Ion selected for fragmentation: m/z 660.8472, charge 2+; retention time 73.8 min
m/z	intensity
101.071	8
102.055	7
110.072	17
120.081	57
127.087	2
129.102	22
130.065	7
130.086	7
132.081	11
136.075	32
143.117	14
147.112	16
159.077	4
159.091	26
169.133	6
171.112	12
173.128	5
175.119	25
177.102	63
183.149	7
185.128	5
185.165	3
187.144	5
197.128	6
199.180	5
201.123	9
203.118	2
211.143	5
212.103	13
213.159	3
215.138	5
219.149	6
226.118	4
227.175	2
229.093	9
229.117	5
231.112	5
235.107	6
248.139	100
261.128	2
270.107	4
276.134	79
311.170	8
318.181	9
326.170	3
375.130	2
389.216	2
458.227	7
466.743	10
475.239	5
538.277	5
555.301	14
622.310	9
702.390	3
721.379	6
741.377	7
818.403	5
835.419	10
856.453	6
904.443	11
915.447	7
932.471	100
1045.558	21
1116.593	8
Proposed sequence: [Carbamidomethyl]-FALPNVFWNR
Conf.: probable
Could also be: nothing close
Molecular formula: C64H89N17O14
Theoretical neutral mass: 1319.6775 Da
Mass error: +1.8 ppm
Matched intensity: 64%
Bonds covered: 8 of 9
Measured neutral mass: 1319.680 Da
Order not fixed by the main ion series: W8-N9
Peak labels: 175.119 is y(1), 475.239 is y(3), 622.310 is y(4), 721.379 is y(5), 835.419 is y(6), 932.471 is y(7), 466.743 is y(7)++, 1045.558 is y(8), 1116.593 is y(9), 276.134 is b(2), 389.216 is b(3), 915.447 is y(7)-NH3, 458.227 is y(7)-NH3++, 177.102 is a(1), 248.139 is a(2), 183.149 is internal LP-CO, 185.128 is internal AL, 211.143 is internal LP, 212.103 is internal PN, 311.170 is internal PNV, 120.081 is F immonium, 159.091 is W immonium

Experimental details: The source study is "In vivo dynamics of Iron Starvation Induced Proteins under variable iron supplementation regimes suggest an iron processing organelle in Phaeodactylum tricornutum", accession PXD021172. Organism of origin: Phaeodactylum tricornutum. Conditions of this sample: material: cells. Proteins were proteolysed with trypsin. Which instrument? Q Exactive Plus.